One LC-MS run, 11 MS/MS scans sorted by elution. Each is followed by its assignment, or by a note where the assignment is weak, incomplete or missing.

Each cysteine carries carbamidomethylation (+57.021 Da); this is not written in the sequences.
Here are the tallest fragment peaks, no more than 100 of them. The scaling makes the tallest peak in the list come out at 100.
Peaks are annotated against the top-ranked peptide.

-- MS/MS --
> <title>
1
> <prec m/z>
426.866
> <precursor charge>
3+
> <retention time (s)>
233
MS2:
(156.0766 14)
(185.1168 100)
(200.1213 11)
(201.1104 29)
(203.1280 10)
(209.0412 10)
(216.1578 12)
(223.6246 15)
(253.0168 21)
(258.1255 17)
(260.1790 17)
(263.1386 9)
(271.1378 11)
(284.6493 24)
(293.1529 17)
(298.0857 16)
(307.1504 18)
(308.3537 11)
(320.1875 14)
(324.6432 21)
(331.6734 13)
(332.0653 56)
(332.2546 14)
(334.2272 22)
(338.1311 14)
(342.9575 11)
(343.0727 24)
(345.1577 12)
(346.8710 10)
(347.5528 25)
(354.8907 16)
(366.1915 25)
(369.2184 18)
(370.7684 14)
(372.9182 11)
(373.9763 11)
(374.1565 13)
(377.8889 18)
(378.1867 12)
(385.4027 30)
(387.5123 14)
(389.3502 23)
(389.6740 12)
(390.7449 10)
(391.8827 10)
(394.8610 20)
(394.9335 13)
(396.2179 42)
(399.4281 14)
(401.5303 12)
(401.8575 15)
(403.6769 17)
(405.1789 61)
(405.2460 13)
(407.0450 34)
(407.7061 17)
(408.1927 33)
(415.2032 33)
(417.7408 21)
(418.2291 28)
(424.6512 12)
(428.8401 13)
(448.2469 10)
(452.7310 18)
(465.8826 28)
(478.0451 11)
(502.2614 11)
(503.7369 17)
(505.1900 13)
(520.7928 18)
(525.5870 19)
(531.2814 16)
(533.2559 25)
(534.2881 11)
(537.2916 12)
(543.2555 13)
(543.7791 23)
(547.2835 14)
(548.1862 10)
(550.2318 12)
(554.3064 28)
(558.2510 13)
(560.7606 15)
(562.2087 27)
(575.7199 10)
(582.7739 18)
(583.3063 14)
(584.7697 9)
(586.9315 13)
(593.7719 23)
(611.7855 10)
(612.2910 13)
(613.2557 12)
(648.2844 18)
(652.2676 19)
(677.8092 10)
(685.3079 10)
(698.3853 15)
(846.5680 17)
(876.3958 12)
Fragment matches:
y4	418.2291
y5	533.2559
y6	648.2844
y6++	324.6432
y9++	560.7606
b3++	201.1104
b4	502.2614
y5-H2O++	258.1255
b5-H2O++	307.1504
Candidate: TGK(+114.04)TEDDSSPK, 90%
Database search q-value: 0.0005; Residues the ladder does not order: T1-G2, S8-K11

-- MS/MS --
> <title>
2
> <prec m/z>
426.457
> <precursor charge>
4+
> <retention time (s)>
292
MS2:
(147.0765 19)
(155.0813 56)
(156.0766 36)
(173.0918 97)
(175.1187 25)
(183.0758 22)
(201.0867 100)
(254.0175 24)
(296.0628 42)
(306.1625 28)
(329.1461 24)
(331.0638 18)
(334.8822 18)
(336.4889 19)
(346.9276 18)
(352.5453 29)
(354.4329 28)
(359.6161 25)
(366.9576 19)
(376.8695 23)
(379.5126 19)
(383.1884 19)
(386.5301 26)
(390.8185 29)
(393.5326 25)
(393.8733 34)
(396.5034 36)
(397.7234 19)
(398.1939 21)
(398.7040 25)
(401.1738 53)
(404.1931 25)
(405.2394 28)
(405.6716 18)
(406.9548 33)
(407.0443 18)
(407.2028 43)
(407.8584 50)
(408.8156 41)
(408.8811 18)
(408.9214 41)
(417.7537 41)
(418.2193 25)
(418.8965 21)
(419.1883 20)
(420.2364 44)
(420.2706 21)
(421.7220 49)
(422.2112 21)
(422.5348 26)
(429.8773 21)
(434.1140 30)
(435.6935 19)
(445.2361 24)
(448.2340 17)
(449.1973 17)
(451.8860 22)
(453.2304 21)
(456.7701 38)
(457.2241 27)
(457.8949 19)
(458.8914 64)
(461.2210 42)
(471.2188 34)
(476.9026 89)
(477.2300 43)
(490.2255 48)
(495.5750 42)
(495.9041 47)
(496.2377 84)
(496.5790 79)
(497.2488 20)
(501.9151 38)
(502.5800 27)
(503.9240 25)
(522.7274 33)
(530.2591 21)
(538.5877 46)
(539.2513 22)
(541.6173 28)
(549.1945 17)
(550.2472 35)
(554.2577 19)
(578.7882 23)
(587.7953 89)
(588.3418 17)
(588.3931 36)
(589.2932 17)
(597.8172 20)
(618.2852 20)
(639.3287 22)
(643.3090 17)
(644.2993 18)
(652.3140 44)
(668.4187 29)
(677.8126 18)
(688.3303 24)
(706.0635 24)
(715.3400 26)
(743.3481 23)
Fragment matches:
y1	175.1187
y3	419.1883
y4	490.2255
y5	618.2852
y9++	587.7953
y10++	652.3140
y11+++	458.8914
b2	201.0867
b3	329.1461
y3-H2O	401.1738
y9-H2O++	578.7882
y10-H2O++	643.3090
y12-NH3++	743.3481
b2-H2O	183.0758
a2	173.0918
Candidate: AEQAEADKK(+114.04)QAEDR, 70%; else AEQAEADK(+114.04)KQAEDR, 25%

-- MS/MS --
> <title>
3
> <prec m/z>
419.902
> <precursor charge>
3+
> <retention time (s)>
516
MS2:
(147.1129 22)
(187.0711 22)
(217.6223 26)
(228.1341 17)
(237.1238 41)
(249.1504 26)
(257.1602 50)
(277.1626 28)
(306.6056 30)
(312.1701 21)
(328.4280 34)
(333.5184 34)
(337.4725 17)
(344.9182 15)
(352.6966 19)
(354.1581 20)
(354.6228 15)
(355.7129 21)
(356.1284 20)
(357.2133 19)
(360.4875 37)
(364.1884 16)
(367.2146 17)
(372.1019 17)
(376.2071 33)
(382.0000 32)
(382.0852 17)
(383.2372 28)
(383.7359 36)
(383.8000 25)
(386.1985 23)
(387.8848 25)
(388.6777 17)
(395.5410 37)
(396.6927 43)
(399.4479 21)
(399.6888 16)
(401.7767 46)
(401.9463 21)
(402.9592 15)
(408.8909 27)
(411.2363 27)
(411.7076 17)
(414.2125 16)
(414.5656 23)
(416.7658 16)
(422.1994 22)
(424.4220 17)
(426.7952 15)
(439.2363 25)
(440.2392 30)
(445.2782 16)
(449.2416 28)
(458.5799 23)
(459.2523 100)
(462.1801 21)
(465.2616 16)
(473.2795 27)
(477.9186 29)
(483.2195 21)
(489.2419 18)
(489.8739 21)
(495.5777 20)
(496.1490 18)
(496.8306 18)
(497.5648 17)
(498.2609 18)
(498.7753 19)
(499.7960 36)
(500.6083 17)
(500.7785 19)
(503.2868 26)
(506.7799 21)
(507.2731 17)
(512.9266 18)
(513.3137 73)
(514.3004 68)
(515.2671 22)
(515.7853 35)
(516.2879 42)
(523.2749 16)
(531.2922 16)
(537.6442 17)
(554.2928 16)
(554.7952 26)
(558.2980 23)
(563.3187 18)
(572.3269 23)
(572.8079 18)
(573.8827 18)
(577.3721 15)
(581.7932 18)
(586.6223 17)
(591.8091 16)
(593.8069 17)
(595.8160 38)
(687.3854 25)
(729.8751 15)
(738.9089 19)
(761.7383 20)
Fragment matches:
y4	513.3137
y4++	257.1602
y7++	465.2616
y8++	515.7853
y9++	572.8079
b2	228.1341
y8-H2O++	506.7799
y8-NH3++	507.2731
b4-NH3	554.2928
b6-H2O++	364.1884
y8++ isotope	516.2879
Candidate: INTK(+114.04)SSPQIR, 90%
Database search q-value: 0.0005; Residues the ladder does not order: K4-S6, P7-R10

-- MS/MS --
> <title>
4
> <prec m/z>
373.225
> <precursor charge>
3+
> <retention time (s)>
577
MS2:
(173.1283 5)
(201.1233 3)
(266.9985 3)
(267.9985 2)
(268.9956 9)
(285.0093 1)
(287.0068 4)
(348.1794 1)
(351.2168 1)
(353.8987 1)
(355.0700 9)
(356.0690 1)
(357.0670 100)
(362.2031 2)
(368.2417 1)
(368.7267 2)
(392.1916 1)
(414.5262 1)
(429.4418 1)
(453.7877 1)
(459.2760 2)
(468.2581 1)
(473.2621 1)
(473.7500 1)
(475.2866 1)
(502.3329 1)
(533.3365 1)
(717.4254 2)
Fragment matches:
y3	362.2031
y4	475.2866
y5	717.4254
y7++	459.2760
b2	201.1233
a2	173.1283
Candidate: TVTVK(+114.04)ISQK, 90%
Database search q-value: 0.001; Residues the ladder does not order: T1-V2, T3-V4, S7-K9

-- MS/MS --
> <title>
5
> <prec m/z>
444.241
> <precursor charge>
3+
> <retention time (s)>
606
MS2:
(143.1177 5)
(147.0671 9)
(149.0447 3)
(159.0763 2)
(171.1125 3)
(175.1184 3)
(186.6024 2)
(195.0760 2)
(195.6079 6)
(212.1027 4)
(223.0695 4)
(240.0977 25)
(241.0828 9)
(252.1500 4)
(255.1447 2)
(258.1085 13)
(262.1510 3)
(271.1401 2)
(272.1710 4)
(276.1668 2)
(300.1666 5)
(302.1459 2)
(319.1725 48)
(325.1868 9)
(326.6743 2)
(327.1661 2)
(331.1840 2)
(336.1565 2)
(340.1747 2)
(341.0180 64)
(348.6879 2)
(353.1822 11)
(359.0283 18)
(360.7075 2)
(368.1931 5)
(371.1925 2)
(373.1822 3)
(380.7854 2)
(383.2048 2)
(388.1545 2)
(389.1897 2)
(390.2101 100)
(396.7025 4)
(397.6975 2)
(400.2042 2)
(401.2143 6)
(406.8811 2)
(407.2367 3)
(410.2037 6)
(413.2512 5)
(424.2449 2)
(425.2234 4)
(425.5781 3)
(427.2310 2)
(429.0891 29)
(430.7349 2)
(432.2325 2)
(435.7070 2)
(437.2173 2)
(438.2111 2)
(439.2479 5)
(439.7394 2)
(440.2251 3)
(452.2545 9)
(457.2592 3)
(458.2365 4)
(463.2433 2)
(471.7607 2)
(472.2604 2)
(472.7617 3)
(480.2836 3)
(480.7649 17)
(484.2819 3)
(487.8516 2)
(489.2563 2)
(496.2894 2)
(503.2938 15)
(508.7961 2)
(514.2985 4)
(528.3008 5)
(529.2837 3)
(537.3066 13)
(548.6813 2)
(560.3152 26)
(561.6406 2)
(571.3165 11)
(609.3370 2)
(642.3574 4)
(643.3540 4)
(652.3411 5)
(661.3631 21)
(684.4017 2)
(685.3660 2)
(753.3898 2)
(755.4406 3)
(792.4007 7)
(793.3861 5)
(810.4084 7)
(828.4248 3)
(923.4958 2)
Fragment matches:
y1	175.1184
y2	262.1510
y3	319.1725
y4	390.2101
y4++	195.6079
y5	503.2938
y5++	252.1500
y6	560.3152
y7	661.3631
y7++	331.1840
y8++	452.2545
y9++	480.7649
y10++	537.3066
b2	258.1085
b3	371.1925
b7	828.4248
y3-NH3	302.1459
y4-NH3	373.1822
y4-H2O++	186.6024
y7-H2O	643.3540
y9-H2O++	471.7607
y10-H2O++	528.3008
b2-H2O	240.0977
b2-NH3	241.0828
b3-H2O	353.1822
b4-H2O	410.2037
b5-H2O	652.3411
b5-H2O++	326.6743
b5-NH3++	327.1661
b6-H2O	753.3898
b7-H2O	810.4084
b8-H2O	923.4958
int LG-CO	143.1177
int TG	159.0763
int LG	171.1125
int GK(+114.04)-CO	272.1710
int GK(+114.04)	300.1666
int GK(+114.04)T-H2O	383.2048
int GK(+114.04)T	401.2143
int LGK(+114.04)	413.2512
int GK(+114.04)TG	458.2365
int LGK(+114.04)T	514.2985
y9-H2O++ isotope	472.2604
Candidate: EQLGK(+114.04)TGIAGSR, 99%
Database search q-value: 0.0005; Residues the ladder does not order: E1-Q2

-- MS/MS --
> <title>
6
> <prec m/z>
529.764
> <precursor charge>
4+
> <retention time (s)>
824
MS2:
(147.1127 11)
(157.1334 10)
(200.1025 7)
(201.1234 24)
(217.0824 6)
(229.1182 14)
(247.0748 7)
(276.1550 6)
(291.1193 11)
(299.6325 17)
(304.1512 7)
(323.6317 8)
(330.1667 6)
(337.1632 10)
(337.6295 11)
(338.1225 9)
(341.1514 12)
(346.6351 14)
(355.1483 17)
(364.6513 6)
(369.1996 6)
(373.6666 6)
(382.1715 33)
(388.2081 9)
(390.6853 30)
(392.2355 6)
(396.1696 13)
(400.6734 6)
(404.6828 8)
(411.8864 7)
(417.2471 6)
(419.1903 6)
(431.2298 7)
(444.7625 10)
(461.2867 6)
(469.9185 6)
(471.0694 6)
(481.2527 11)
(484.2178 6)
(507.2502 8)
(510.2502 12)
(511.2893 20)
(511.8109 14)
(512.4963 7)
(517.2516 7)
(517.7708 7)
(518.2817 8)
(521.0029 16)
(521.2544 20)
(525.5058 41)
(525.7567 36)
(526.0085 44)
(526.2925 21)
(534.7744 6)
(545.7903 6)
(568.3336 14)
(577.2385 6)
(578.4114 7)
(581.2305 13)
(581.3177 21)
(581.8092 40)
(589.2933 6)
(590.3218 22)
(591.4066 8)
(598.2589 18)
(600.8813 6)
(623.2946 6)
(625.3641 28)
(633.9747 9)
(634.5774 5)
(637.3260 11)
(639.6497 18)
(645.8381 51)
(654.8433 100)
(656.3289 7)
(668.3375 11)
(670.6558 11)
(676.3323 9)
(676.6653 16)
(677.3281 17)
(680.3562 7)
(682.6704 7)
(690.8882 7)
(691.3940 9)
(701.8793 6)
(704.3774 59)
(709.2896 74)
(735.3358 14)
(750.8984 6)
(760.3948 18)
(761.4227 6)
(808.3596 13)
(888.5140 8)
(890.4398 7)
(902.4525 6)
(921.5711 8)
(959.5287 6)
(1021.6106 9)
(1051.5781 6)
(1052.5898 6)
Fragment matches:
y1	147.1127
y2	276.1550
y4	518.2817
y6	888.5140
y6++	444.7625
y7	1051.5781
y7++	526.2925
y8++	590.3218
y9++	654.8433
y10++	704.3774
y10+++	469.9185
y13++	890.4398
y14+++	639.6497
b2	200.1025
b3	337.1632
b5	581.2305
b5++	291.1193
b6	709.2896
b6++	355.1483
b7	808.3596
b7++	404.6828
y8-H2O++	581.3177
y8-NH3++	581.8092
y9-H2O++	645.8381
b6-NH3++	346.6351
b7-NH3++	396.1696
precursor-NH3++++	525.5058
int VE-CO	201.1234
int VE	229.1182
precursor-NH3++++ isotope	525.7567
precursor-NH3++++ 2nd isotope	526.0085
y7 isotope	1052.5898
Candidate: AQHEDQVEQYK(+114.04)KELEK, 70%; else AQHEDQVEQYKK(+114.04)ELEK, 30%

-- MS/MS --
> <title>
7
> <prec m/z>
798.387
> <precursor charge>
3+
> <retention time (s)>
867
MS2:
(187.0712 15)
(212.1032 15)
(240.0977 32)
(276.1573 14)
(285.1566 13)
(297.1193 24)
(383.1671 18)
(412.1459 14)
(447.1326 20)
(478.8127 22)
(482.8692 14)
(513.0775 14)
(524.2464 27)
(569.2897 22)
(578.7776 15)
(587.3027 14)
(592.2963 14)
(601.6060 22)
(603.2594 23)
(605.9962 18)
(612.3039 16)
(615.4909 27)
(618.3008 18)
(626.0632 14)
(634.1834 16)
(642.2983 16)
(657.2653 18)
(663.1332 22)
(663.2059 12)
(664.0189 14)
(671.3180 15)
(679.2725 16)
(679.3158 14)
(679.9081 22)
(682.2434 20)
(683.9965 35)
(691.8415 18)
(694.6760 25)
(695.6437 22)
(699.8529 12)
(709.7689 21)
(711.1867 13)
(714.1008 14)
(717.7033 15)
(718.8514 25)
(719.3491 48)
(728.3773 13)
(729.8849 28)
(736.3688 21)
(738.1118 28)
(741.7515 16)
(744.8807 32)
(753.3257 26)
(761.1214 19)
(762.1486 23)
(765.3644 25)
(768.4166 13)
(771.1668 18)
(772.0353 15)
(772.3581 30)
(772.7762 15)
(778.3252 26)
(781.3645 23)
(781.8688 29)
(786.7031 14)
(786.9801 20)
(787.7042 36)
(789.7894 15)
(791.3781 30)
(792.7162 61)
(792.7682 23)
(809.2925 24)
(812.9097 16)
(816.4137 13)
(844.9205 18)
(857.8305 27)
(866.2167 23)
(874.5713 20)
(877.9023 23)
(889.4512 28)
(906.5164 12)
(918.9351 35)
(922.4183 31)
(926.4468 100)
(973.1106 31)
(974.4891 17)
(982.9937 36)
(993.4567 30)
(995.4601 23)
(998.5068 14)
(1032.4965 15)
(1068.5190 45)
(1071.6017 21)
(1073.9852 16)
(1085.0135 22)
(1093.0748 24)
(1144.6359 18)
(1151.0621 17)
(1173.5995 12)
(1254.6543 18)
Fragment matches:
y2	276.1573
y7	791.3781
y8	922.4183
y9	993.4567
y11++	618.3008
y14++	844.9205
y15++	926.4468
y16++	982.9937
y18++	1068.5190
b12++	736.3688
y5-H2O	587.3027
b2-H2O	240.0977
b3-H2O	297.1193
b4-NH3	412.1459
b5-H2O	524.2464
b11-H2O++	691.8415
precursor-NH3+++	792.7162
int GNI	285.1566
Candidate: EQGNIYK(+114.04)PNNKAMADELSEK, 45%; else EQGNIYKPNNK(+114.04)AMADELSEK, 45%

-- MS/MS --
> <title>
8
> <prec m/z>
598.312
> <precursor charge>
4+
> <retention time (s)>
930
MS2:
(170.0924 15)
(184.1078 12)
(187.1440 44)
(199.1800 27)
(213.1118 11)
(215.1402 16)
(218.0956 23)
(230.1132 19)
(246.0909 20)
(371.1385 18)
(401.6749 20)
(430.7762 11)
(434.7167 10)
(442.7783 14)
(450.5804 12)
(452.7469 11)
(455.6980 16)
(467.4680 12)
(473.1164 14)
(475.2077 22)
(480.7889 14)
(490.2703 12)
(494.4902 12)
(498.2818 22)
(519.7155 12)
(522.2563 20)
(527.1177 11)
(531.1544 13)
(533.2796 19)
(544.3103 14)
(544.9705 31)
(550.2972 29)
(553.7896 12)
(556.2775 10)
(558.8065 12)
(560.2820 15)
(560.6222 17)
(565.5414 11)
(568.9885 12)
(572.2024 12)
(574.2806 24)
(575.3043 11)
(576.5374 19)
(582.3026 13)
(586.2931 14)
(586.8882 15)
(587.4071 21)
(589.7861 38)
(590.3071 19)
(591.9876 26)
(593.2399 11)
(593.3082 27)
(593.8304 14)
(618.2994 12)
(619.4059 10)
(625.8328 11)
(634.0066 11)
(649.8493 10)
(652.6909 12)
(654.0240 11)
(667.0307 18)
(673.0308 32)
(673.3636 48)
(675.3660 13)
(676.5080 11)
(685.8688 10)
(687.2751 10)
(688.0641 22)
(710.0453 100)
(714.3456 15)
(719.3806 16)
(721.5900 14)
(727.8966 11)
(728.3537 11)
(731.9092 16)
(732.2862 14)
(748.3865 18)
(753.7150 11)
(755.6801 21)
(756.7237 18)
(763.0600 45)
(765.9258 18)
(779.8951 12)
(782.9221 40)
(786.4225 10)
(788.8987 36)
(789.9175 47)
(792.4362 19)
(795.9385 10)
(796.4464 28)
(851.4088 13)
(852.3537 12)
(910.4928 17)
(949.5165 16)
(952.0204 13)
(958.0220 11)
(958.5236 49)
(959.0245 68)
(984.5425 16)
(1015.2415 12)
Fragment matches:
y10++	625.8328
y11++	675.3660
y11+++	450.5804
y12++	731.9092
y13++	795.9385
y16++	958.5236
y17+++	673.0308
b2	246.0909
b6	687.2751
y16-H2O++	949.5165
a2	218.0956
y17+++ isotope	673.3636
y16++ isotope	959.0245
Candidate: NMQTPDIQLVHHSAIQKSTK(+114.04), 80%; else NMQTPDIQLVHHSAIQK(+114.04)STK, 10%

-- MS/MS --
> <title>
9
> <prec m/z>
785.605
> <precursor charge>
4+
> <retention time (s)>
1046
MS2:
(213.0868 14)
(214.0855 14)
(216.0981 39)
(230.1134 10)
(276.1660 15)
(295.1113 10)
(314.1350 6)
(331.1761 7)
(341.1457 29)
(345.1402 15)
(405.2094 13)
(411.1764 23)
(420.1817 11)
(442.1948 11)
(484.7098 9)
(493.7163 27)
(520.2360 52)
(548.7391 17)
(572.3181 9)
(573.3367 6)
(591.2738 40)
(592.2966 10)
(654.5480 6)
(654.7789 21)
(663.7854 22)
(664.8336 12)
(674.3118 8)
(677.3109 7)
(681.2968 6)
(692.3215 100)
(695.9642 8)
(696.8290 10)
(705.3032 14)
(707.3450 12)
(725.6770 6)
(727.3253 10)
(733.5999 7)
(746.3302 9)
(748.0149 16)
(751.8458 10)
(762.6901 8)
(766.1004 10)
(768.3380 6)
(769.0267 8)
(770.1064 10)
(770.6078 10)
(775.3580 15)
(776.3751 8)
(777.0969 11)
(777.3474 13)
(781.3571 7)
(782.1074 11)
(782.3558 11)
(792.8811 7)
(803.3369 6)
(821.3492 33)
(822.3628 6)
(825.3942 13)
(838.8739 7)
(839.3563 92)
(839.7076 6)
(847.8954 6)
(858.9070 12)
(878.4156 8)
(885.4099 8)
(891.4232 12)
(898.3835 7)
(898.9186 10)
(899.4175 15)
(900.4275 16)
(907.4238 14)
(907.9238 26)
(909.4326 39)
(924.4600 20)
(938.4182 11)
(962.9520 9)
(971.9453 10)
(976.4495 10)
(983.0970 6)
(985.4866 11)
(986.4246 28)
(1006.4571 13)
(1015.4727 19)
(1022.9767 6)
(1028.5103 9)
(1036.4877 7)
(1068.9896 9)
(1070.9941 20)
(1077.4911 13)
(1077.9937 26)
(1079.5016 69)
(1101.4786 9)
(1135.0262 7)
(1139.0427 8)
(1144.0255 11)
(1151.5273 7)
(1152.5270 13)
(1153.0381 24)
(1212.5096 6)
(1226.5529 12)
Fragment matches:
y2	276.1660
y3	405.2094
y4	520.2360
y5	591.2738
y6	692.3215
y7	839.3563
y7++	420.1817
y8	986.4246
y8++	493.7163
y11++	663.7854
b2	216.0981
b3	345.1402
b7	825.3942
b8	924.4600
b15++	907.4238
b18++	1077.4911
y6-H2O	674.3118
y7-CH4SO	775.3580
y7-H2O	821.3492
y7-H2O++	411.1764
y8-H2O++	484.7098
y9-H2O++	548.7391
y11-H2O++	654.7789
y12-H2O++	705.3032
b11-NH3++	696.8290
b14-H2O++	847.8954
int PD	213.0868
int FM(+15.99)	295.1113
int TPD	314.1350
int PDQ	341.1457
int TPDQ	442.1948
b15++ isotope	907.9238
b18++ isotope	1077.9937
Candidate: SQEMVHLVNK(+114.04)ESSETPDQFM(+15.99)TADETR, 90%
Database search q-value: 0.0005; Residues the ladder does not order: S1-Q2, M4-L7, N9-T15, P16-Q18, T25-R26

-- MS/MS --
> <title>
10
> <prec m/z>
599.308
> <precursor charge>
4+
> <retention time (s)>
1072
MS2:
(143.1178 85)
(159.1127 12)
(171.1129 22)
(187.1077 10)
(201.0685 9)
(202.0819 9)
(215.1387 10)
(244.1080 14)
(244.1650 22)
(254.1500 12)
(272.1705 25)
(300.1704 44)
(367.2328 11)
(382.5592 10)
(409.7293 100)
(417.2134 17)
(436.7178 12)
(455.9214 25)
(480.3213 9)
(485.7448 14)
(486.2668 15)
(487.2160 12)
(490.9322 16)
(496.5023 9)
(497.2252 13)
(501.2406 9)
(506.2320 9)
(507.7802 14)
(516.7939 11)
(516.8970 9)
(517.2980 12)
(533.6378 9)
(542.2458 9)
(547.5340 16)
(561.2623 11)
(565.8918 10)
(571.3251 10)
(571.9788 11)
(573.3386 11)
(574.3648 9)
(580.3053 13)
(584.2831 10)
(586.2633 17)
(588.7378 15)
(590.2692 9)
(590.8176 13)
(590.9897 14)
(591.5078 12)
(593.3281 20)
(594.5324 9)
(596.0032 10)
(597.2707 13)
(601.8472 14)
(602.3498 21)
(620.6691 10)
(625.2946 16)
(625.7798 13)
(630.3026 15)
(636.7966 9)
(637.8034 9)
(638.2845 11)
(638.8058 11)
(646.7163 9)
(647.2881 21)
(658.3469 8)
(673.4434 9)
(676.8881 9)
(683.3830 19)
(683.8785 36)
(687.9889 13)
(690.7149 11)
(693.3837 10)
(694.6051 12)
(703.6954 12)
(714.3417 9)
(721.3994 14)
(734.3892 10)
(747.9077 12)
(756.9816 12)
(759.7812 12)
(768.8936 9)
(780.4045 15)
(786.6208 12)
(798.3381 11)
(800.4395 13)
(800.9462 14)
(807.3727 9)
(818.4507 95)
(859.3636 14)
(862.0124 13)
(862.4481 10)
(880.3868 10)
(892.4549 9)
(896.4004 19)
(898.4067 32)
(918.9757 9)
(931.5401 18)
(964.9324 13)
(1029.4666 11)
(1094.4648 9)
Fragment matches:
y2	244.1650
y6	721.3994
y7	818.4507
y7++	409.7293
y8	931.5401
y9++	516.7939
y10++	573.3386
y10+++	382.5592
y11++	601.8472
y12++	683.3830
y12+++	455.9214
y13++	747.9077
y17+++	703.6954
b2	171.1129
b6	714.3417
b8	1029.4666
y7-H2O	800.4395
y11-NH3++	593.3281
b8-H2O++	506.2320
a2	143.1178
int DEK(+114.04)	487.2160
y9++ isotope	517.2980
y11++ isotope	602.3498
Candidate: AVDEK(+114.04)GWEYGITIPPDHKPK, 99%
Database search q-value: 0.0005; Residues the ladder does not order: A1-V2, E4-G6, P15-K18, P19-K20

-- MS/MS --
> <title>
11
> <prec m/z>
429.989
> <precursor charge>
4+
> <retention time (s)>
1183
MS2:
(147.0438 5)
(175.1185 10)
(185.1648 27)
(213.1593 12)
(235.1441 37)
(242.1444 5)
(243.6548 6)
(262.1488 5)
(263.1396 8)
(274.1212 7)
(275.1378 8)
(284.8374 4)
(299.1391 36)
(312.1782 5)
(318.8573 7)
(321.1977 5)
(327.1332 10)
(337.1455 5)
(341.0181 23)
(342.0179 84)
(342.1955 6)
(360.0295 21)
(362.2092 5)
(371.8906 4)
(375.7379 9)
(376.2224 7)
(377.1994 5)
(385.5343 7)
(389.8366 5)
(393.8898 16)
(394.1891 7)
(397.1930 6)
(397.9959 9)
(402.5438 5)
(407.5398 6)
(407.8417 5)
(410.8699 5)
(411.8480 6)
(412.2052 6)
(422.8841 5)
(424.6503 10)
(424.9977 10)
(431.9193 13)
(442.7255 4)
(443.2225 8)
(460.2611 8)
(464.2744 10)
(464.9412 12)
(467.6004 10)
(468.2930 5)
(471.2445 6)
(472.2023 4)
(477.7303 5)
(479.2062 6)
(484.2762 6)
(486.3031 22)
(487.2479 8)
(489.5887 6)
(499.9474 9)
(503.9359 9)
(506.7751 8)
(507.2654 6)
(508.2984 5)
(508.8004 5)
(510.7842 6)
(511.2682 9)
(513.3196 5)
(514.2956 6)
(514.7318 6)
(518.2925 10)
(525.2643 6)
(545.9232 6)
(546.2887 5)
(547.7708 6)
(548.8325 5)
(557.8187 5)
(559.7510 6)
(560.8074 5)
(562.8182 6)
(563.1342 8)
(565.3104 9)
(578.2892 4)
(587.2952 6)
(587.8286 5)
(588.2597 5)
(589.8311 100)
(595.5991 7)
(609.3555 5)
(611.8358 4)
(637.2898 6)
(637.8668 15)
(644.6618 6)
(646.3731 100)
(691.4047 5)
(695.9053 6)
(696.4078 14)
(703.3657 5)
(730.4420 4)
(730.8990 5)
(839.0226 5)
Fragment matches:
y1	175.1185
y2	312.1782
y8++	508.2984
y9++	589.8311
y10++	646.3731
y11++	695.9053
y11+++	464.2744
b2	327.1332
y10-NH3++	637.8668
a2	299.1391
int YVL	376.2224
y8++ isotope	508.8004
Candidate: YYVLYIRPSHIHR, 95%
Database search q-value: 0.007; Residues the ladder does not order: I6-I11

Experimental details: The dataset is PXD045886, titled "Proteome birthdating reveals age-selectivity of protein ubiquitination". Sample from Homo sapiens. The study develops proteome birthdating, which barcodes proteins by their time of synthesis with NeuCode isotopic lysine labels, to measure turnover and the age distribution of ubiquitinated proteins in human cells. These two runs are vehicle (DMSO) treated replicates. The sample: treatment: vehicle (DMSO). The digest was prepared with trypsin. Which instrument and fragmentation? Orbitrap Fusion Lumos and HCD.